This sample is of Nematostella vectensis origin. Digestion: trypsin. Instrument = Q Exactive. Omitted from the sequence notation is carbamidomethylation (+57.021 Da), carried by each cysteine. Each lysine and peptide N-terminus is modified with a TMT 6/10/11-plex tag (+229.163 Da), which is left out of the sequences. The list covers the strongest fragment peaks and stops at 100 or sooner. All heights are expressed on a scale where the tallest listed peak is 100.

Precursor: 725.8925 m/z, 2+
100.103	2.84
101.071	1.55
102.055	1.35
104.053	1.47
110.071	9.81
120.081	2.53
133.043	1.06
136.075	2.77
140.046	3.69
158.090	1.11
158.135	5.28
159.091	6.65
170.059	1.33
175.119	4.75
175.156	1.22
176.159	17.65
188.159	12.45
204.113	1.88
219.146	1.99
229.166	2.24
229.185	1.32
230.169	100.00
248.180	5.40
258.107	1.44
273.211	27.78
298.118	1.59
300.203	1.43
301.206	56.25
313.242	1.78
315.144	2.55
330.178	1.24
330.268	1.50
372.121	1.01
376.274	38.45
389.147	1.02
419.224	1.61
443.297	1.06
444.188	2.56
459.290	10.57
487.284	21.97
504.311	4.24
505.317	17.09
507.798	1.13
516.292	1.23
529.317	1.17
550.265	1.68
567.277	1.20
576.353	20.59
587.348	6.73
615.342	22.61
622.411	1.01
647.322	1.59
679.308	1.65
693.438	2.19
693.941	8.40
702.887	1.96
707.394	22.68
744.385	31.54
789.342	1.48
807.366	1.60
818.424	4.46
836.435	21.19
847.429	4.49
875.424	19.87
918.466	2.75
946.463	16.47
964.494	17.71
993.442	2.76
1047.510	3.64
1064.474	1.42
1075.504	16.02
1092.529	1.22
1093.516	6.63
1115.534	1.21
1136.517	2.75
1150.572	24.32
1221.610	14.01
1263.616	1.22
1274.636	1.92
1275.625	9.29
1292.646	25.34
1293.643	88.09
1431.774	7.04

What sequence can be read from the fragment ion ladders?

The 2+ precursor at m/z 725.8925 corresponds to a neutral mass of 1449.770 Da.

y series, C-terminal end first, starting from the mass of water plus a proton (19.018):
y1 376.274: +357.256 = K(+229.16)
y2 505.317: +129.043 = E
y3 576.353: +71.036 = A
y4 707.394: +131.041 = M
y5 836.435: +129.041 = E
y6 964.494: +128.059 = Q
y7 1150.572: +186.078 = W
Interval from the last y ion to the full peptide (MH+): 300.21 = A with the terminal +229.16

Reading from the N-terminal end, the b series starts at a proton (1.007):
b1 301.206: +300.199 = A with the terminal +229.16
b2 487.284: +186.078 = W
b3 615.342: +128.058 = Q
b4 744.385: +129.043 = E
b5 875.424: +131.039 = M
b6 946.463: +71.039 = A
b7 1075.504: +129.041 = E
Beyond the last b ion, up to the whole peptide (MH+, less water): 357.26 = K(+229.16)

So the match is AWQEMAEK, and its mass works out to 1449.769 Da.

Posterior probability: 99%
Annotation: immonium Q (101.071); immonium E (102.055); immonium M (104.053); immonium W (159.091); intact tag (230.169); internal QE (258.107); a1 (273.211); b1 (301.206); internal WQ (315.144); y1 (376.274); internal QEM (389.147); internal WQE (444.188); a2 (459.290); b2 (487.284); y2 (505.317); y7-NH3 2+ (567.277); y3 (576.353); a3 (587.348); b3 (615.342); y4 (707.394); b4 (744.385); y5-H2O (818.424); y5 (836.435); a5 (847.429); b5 (875.424); a6 (918.466); b6 (946.463); y6 (964.494); a7 (1047.510); b7 (1075.504); y7 (1150.572)